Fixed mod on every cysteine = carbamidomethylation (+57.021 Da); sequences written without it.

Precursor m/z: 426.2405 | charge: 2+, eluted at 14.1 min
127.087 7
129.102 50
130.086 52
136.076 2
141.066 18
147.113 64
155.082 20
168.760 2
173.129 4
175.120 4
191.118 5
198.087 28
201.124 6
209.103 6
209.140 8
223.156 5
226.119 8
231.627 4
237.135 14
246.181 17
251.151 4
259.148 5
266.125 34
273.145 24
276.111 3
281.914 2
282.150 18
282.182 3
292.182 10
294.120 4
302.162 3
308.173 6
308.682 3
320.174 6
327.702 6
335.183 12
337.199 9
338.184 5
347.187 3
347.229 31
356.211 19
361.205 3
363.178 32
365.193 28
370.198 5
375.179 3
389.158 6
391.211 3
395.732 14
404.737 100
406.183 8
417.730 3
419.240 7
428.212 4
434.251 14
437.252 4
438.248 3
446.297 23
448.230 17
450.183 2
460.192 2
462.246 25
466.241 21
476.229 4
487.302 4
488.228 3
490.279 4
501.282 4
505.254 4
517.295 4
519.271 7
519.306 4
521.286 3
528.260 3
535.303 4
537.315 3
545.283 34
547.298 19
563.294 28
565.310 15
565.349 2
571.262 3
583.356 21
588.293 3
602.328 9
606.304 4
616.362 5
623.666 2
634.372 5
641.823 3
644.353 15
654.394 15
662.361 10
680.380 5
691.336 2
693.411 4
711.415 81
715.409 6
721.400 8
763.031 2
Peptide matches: {"[Carbamyl]-PGAHVTVK": "confident"}
Mods: carbamylation on the N-terminus | Chemical formula: C37H62N12O11 | Calculated mass: 850.4661 Da | Precursor error: +0.4 ppm | Share of listed intensity explained: 45% | Bond coverage: 7 of 7 | Protein: Heterogeneous nuclear ribonucleoproteins A2/B1 (HNRNPA2B1, P22626) | Residues the ladder does not order: none
Matched peaks: 129.102 = y1-H2O+; 130.086 = y1-NH3+; 141.066 = b1+; 147.113 = y1+; 198.087 = b2+; 246.181 = y2+; 266.125 = internal GAH; 292.182 = y5++; 308.173 = internal AHV; 320.174 = internal HVT-H2O; 327.702 = y6++; 338.184 = internal HVT; 347.229 = y3+; 356.211 = y7++; 365.193 = internal GAHV; 406.183 = b4+; 417.730 = precursor-NH3++; 437.252 = internal HVTV; 446.297 = y4+; 505.254 = b5+; 565.349 = y5-H2O+; 583.356 = y5+; 588.293 = b6-H2O+; 606.304 = b6+; 654.394 = y6+; 693.411 = y7-H2O+; 711.415 = y7+

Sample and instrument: Derived from Homo sapiens. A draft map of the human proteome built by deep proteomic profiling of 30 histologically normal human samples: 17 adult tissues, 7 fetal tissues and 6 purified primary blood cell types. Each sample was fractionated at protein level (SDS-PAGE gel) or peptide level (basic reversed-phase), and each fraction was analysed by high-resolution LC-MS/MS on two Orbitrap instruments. The sample: clinical group: histologically normal; time: adult; material: monocytes; extract: basic reversed-phase peptide fractionation; method: basic reversed-phase fractionation, LTQ Orbitrap Elite; fraction: 26. Protein cleavage by trypsin. Fragmentation used: HCD.